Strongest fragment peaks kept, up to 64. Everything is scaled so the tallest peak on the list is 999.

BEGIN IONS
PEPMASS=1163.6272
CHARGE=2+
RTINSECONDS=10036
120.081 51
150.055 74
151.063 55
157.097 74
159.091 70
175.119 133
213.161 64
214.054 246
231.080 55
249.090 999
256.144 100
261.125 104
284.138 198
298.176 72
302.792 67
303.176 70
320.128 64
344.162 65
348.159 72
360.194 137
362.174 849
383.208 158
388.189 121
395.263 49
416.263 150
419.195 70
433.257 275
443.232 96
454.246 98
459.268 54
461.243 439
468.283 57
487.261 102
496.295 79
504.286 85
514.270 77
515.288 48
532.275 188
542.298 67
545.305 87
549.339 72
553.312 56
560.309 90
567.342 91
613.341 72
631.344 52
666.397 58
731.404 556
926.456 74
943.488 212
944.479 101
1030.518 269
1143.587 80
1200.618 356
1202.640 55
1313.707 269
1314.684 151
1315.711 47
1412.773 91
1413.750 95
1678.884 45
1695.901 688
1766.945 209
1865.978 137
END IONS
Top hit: TM(ox)LVVAPWVLGLSPDSVEIQR
Certainty: 99%
Lower-ranked matches: -
Molecular formula: C105H172N26O31S; Intensity explained: 74%; Bonds covered: 16 of 20; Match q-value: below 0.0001
Explained peaks:
ion	m/z
imm. W	159.091
y1	175.119
int(LV)	213.161
b2-H2O	231.080
b2	249.090
int(PW-CO)	256.144
int(M(ox)L)	261.125
int(PW)	284.138
b3-CH4SO	298.176
y2	303.176
b3-H2O	344.162
int(M(ox)LV)	360.194
b3	362.174
int(PWV)	383.208
y3	416.263
b4-H2O	443.232
int(VAPW)	454.246
b4	461.243
int(PWVL)	496.295
b5-H2O	542.298
y4	545.305
int(PWVLG)	553.312
b5	560.309
b6-H2O	613.341
b6	631.344
int(PWVLGL)	666.397
y6	731.404
y8-NH3	926.456
y8	943.488
y9	1030.518
y10	1143.587
y11	1200.618
y12	1313.707
y13	1412.773
y15-NH3	1678.884
y15	1695.901
y16	1766.945

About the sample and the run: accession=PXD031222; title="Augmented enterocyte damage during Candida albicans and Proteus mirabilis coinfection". Species listed for the study: Candida albicans and Proteus mirabilis HI4320. Recorded for this sample: strain: HI4320; medium: KBM cell culture medium; treatment: none (unconditioned medium); time: 5 h. The enzyme used for digestion was trypsin. Instrument | Q Exactive HF.